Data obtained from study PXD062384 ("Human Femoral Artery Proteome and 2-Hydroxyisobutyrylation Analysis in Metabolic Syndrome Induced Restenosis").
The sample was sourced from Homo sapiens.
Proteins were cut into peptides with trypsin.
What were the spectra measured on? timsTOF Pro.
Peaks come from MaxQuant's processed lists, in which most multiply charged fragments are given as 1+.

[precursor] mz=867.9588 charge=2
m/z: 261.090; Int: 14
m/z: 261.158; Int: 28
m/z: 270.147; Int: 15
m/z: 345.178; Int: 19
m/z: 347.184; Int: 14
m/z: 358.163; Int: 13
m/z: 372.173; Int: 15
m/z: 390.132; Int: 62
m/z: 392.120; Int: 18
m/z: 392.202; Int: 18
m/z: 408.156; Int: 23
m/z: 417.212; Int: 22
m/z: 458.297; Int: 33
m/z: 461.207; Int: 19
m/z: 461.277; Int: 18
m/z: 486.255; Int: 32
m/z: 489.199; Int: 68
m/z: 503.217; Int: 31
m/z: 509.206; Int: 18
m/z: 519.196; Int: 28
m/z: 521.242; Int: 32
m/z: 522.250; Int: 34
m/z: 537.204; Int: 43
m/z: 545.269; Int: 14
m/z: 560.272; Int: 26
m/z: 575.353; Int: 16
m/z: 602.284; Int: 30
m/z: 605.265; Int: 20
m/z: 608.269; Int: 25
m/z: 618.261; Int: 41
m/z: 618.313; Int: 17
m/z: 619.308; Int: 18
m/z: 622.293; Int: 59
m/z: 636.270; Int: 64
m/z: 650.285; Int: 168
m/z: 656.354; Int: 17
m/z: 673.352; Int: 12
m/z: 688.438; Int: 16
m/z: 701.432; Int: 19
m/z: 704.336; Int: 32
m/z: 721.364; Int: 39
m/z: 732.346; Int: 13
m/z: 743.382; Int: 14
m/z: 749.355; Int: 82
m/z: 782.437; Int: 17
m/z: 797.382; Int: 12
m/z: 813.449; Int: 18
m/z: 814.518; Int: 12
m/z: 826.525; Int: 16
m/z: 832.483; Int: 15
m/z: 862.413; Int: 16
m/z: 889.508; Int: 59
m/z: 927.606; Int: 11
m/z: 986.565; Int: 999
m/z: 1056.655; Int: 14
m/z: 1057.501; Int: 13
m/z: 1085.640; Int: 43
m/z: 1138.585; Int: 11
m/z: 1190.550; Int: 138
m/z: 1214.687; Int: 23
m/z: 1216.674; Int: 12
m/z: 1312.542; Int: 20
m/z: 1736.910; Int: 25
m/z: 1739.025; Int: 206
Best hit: IFMEEVPGGSLSSLLR (99%)
Elemental formula: C77H127N19O24S
Precursor error: +0.5 ppm
Cleavages seen: 9 of 15
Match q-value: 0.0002
Organism: Homo sapiens
Precursor neutral mass: 1733.903 Da
Order taken from the database: I1-F2, G9-S10, S12-R16
Ion assignments: int ME (261.090), b2 (261.158), int GSLS (345.178), int EEV (358.163), int MEE (390.132), b3 (392.202), int FME (408.156), int MEEV (489.199), b4 (521.242), int FMEE (537.204), y5 (575.353), a5 (622.293), b5 (650.285), y6 (688.438), a6 (721.364), b6 (749.355), y8 (832.483), y9 (889.508), y10 (986.565), y11 (1085.640), y12 (1214.687)